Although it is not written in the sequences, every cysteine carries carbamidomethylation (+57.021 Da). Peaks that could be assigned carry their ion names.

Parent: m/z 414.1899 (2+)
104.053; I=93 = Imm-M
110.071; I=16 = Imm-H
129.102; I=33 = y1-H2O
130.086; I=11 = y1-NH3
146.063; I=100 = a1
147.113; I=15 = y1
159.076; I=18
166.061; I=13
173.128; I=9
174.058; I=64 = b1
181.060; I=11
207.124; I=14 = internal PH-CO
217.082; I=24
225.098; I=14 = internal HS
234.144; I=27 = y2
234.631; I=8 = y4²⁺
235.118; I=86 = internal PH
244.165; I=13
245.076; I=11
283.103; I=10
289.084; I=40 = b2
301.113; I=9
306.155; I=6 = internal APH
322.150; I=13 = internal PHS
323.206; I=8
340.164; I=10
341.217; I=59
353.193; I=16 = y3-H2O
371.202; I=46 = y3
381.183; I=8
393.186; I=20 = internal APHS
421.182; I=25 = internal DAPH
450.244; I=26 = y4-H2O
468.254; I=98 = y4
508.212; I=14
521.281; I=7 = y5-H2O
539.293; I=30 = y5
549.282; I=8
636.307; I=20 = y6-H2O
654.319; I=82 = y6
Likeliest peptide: [+42.0106]-MDAPHSK
Probability correct: 0.99
Modifications: acetylation on the N-terminus; Chemical formula: C34H54N10O12S; Calculated monoisotopic mass: 826.3643 Da; Precursor mass error: +1.1 ppm; Observed mass: 826.365 Da

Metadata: Enzyme used for proteolysis: trypsin. Note that the instrument was Orbitrap Fusion Lumos.